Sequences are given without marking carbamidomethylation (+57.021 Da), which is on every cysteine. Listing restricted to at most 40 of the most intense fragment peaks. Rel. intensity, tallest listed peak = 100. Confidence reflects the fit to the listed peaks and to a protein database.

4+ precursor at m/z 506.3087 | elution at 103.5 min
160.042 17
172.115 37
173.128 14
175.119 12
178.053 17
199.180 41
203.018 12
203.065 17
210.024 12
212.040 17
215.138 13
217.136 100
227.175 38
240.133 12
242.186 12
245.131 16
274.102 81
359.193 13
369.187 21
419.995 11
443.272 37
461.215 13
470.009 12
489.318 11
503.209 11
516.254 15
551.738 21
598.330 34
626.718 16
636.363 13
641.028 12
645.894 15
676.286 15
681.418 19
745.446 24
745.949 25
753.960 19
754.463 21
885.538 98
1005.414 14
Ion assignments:
227.175  b2
489.318  b8^2+
645.894  b11^2+
681.418  b12^2+
745.446  b13^2+
199.180  a2
745.949  b13^2+ 13C
Best candidate: ILLKKFPHLAEAQKSSLV
Match confidence: fairly confident, 90%
Molecular formula: C95H160N24O24 | Calculated mass: 2021.2037 Da | Explained intensity: 18% | Bond coverage: 5 of 17 | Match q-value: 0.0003 | Taxon: Homo sapiens | Residues the ladder does not order: L3-H8, L9-E11, K14-V18

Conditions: Species listed for the study: Homo sapiens and Mus musculus. The digest was prepared with trypsin. MS used: Q Exactive.